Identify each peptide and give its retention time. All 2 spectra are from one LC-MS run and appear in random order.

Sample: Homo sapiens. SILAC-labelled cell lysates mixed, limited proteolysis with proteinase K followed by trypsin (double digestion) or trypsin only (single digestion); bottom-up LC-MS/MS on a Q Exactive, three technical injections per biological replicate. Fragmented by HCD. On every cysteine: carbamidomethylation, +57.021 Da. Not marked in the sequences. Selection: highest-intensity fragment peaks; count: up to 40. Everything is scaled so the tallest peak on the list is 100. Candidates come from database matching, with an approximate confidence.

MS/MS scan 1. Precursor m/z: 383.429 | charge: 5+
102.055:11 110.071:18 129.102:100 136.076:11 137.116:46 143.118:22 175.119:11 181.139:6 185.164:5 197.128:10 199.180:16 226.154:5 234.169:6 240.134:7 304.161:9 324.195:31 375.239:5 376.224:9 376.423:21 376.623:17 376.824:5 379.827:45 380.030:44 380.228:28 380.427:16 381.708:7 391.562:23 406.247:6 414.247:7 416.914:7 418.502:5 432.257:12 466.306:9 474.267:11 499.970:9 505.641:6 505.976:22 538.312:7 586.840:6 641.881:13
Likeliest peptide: EIKLEKPKGKDSKKER (confidence 99%)
Identified fragments: {"102.06": "a1", "175.12": "y1", "304.16": "y2", "324.20": "y5++", "379.83": "parent-H2O^5", "380.03": "parent-H2O^5 13C", "380.23": "parent-H2O^5 13C2", "380.43": "parent-H2O^5 13C3", "381.71": "y6++", "391.56": "y10+++", "414.25": "y3-H2O", "432.26": "y3", "466.31": "b4-H2O", "474.27": "y8++", "538.31": "y9++", "586.84": "y10++", "641.88": "y11-H2O++"}
tR = 16.1 min

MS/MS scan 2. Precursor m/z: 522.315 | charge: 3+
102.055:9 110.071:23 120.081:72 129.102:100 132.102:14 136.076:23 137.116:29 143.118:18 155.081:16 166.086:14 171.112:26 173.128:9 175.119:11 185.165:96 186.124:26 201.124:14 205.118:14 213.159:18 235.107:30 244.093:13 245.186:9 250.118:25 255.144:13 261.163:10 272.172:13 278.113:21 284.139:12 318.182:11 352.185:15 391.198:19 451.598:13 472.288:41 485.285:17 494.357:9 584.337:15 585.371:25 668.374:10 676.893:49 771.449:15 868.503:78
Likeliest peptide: VIGKGNKPWISLPR (confidence 99%)
Identified fragments: {"175.12": "y1", "185.17": "a2", "213.16": "b2", "255.14": "y2-NH3", "272.17": "y2", "451.60": "y12+++", "472.29": "y4", "584.34": "y10++", "585.37": "y5", "668.37": "y12-NH3++", "676.89": "y12++", "771.45": "y6", "868.50": "y7"}
tR = 40.5 min